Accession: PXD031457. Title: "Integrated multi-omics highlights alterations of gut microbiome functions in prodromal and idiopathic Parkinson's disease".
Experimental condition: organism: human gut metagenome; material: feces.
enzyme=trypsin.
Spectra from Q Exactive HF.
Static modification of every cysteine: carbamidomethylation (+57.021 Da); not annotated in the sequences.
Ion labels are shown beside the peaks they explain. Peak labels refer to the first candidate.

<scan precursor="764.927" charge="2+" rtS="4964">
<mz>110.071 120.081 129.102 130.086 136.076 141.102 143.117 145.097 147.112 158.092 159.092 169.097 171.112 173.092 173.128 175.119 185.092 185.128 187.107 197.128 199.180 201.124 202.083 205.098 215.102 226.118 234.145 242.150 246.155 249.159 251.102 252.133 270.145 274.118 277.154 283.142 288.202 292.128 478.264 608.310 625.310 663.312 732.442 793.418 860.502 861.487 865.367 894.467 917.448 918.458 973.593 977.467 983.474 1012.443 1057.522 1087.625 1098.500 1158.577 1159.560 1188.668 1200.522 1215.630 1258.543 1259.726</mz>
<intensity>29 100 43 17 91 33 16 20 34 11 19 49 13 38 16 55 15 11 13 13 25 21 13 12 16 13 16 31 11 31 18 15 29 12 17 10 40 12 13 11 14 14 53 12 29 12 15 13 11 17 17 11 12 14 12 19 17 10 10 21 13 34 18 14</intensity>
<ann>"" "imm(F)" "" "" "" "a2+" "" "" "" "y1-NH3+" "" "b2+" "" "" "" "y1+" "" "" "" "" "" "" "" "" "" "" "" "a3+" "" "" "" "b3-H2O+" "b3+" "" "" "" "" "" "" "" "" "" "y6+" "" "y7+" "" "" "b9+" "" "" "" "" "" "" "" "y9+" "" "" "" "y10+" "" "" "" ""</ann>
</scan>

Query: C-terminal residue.
Arginine, written R.

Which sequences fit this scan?
PATATNLQPTVLFR 0.99